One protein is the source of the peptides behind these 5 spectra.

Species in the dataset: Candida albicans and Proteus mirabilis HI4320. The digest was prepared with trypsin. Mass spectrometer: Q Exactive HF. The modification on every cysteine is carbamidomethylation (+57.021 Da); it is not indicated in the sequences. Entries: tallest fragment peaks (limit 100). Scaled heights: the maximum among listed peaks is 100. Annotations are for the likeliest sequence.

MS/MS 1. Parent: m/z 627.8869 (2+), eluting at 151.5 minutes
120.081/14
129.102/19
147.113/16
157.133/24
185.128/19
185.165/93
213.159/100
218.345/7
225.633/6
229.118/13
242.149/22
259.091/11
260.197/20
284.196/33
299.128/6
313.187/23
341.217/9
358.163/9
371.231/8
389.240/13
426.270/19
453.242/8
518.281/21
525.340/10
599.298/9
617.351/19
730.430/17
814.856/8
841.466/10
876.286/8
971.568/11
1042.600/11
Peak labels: 147.113: y1; 260.197: y2; 389.240: y3; 518.281: y4; 617.351: y5; 730.430: y6; 971.568: y8; 1042.600: y9; 213.159: b2; 284.196: b3; 525.340: b5; 129.102: y1-H2O; 371.231: y3-H2O; 841.466: y7-NH3; 185.165: a2; 157.133: internal LA-CO; 185.128: internal LA; 229.118: internal VE; 242.149: internal LQ; 259.091: internal EE; 313.187: internal ALQ; 341.217: internal QLV; 358.163: internal VEE; 426.270: internal LALQ
Best hit: VLALQLVEELK [very strong]

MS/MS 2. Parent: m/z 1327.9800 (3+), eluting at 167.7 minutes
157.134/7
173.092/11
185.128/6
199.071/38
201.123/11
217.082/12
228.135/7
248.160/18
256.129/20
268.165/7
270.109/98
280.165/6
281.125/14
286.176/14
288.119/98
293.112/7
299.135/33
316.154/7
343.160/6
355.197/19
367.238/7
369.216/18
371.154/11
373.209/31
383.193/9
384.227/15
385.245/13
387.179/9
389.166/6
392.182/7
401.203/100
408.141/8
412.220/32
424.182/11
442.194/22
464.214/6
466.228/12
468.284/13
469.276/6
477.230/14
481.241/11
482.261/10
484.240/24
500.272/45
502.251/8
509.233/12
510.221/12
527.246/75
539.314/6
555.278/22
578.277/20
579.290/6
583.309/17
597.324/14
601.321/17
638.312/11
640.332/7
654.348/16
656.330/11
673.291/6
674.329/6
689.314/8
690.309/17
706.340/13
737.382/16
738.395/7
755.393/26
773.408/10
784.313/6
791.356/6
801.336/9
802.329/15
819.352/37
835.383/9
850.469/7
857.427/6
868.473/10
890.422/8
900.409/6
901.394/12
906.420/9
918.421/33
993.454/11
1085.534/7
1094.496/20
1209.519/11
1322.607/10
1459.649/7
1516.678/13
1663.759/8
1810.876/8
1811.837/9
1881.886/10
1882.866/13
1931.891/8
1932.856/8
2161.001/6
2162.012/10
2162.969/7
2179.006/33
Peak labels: 248.160: y2; 477.230: y4; 578.277: y5; 706.340: y6; 835.383: y7; 906.420: y8; 993.454: y9; 1094.496: y10; 1209.519: y11; 1322.607: y12; 1459.649: y13; 1516.678: y14; 1663.759: y15; 1881.886: y17; 2179.006: y20; 217.082: b2; 288.119: b3; 401.203: b4; 500.272: b5; 601.321: b6; 773.408: b8; 173.092: y3-H2O 2+; 281.125: y5-NH3 2+; 689.314: y6-NH3; 2161.001: y20-H2O; 2162.012: y20-NH3; 199.071: b2-H2O; 270.109: b3-H2O; 383.193: b4-H2O; 482.261: b5-H2O; 583.309: b6-H2O; 654.348: b7-H2O; 755.393: b8-H2O; 868.473: b9-H2O; 373.209: a4; 157.134: internal AI-CO; 185.128: internal AI; 201.123: internal VT; 228.135: internal NL; 268.165: internal TAI-H2O; 286.176: internal TAI; 293.112: internal YE; 299.135: internal PSN; 343.160: internal NLD; 369.216: internal PTVA; 385.245: internal TAIV; 389.166: internal TSAE; 392.182: internal LDY; 408.141: internal DYE; 412.220: internal LPSN; 527.246: internal PSNLD; 690.309: internal PSNLDY
Best hit: DTAIVTATLPSNLDYEVPTVAFFGHLDTSAEQTNDTK [very strong]

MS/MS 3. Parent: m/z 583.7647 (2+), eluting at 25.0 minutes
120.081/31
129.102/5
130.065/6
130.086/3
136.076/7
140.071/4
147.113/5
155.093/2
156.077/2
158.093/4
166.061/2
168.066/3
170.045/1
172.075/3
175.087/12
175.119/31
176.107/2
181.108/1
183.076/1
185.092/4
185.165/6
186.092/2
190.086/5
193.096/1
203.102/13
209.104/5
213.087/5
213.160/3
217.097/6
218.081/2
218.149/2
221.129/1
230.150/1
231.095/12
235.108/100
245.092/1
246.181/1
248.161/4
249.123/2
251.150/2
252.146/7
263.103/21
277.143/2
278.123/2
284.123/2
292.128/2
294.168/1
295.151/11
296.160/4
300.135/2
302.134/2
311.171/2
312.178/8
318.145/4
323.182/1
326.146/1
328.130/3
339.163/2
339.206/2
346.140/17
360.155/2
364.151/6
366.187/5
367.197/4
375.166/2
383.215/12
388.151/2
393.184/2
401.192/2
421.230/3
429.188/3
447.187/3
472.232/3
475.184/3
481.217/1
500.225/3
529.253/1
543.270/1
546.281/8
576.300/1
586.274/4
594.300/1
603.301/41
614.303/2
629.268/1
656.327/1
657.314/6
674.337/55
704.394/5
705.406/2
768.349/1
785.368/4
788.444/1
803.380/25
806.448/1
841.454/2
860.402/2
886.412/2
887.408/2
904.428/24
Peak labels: 175.119: y1; 312.178: y2; 383.215: y3; 546.281: y4; 603.301: y5; 674.337: y6; 803.380: y7; 904.428: y8; 263.103: b2; 364.151: b3; 158.093: y1-NH3; 294.168: y2-H2O; 295.151: y2-NH3; 366.187: y3-NH3; 529.253: y4-NH3; 586.274: y5-NH3; 657.314: y6-NH3; 785.368: y7-H2O; 393.184: y7-H2O 2+; 886.412: y8-H2O; 887.408: y8-NH3; 245.092: b2-H2O; 346.140: b3-H2O; 475.184: b4-H2O; 235.108: a2; 181.108: internal AH-CO; 209.104: internal AH; 221.129: internal FT-CO; 249.123: internal FT; 284.123: internal TEA-H2O; 292.128: internal AGY; 302.134: internal TEA; 429.188: internal GYAH; 120.081: Imm-F; 136.076: Imm-Y
Best hit: DFTEAGYAHR [very strong]
Probable co-eluting peptide: LVIHGGAGTITK [z=2] - 147.113: y1; 213.160: b2; 248.161: y2; 704.394: y8; 705.406: b8; 806.448: b9; 841.454: y9

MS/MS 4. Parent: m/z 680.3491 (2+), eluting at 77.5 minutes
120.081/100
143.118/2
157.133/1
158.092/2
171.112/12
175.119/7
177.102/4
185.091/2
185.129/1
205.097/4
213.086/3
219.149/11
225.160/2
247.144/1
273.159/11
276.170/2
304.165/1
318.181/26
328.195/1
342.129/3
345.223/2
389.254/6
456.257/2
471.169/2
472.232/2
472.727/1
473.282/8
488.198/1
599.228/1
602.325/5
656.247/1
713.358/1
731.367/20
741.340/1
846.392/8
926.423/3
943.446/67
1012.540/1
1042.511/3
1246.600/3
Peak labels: 175.119: y1; 345.223: y3; 473.282: y4; 602.325: y5; 731.367: y6; 846.392: y7; 943.446: y8; 1042.511: y9; 1246.600: y11; 171.112: b2; 318.181: b3; 158.092: y1-NH3; 328.195: y3-NH3; 456.257: y4-NH3; 713.358: y6-H2O; 926.423: y8-NH3; 143.118: a2; 177.102: internal GF-CO; 185.091: internal PD-CO; 205.097: internal GF; 213.086: internal PD; 219.149: internal FV-CO; 247.144: internal FV; 304.165: internal GFV; 342.129: internal PDE; 471.169: internal PDEE; 599.228: internal PDEEQ; 656.247: internal PDEEQG; 120.081: Imm-F
Best hit: IGFVPDEEQGLR [very strong]

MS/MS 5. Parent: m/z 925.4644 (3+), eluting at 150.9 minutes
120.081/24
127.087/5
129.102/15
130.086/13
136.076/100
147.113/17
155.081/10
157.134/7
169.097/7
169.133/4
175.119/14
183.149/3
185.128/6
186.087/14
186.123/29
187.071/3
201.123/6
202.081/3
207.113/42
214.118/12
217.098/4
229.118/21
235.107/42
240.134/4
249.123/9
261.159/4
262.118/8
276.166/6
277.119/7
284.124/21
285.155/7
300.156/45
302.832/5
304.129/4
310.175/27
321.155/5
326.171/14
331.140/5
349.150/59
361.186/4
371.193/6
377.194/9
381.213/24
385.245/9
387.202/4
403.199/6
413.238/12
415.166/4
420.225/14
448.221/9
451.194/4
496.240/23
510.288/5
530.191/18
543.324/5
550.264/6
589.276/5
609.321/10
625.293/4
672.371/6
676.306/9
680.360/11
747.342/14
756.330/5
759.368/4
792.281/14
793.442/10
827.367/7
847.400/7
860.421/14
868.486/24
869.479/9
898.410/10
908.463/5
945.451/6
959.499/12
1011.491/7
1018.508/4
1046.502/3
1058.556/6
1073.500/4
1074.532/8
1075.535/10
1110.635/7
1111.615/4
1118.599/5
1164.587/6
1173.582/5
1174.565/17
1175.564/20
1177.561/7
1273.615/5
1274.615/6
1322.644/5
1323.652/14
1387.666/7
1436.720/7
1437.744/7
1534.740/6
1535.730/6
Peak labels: 147.113: y1; 310.175: y2; 381.213: y3; 496.240: y4; 609.321: y5; 680.360: y6; 793.442: y7; 908.463: y8; 1118.599: y10; 235.107: b2; 349.150: b3; 448.221: b4; 129.102: y1-H2O; 130.086: y1-NH3; 217.098: b2-H2O; 331.140: b3-H2O; 1074.532: b19-H2O 2+; 207.113: a2; 321.155: a3; 420.225: a4; 285.155: internal ANV; 300.156: internal DIA; 326.171: internal PID; 361.186: internal NVF; 371.193: internal AIDA; 413.238: internal IDIA; 510.288: internal PIDIA; 120.081: Imm-F; 136.076: Imm-Y
Best hit: YANVFNSLQGENRYPIDIAIDAYK [very strong]
Probable co-eluting peptide: FEANNVYLAAMYGETR [z=2] - 175.119: y1; 276.166: y2; 277.119: b2; 625.293: y5; 756.330: y6; 827.367: y7; 898.410: y8; 1011.491: y9; 1273.615: y11; 1387.666: y12

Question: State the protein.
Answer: Peptidase T (pepT, B4EU85, Proteus mirabilis).

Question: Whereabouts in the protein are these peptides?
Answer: VLALQLVEELK (35-45), DTAIVTATLPSNLDYEVPTVAFFGHLDTSAEQTNDTK (56-92), IGFVPDEEQGLR (169-180), DFTEAGYAHR (284-293), YANVFNSLQGENRYPIDIAIDAYK (321-344).

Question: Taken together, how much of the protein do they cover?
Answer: 94 of 417 amino acid residues (23%).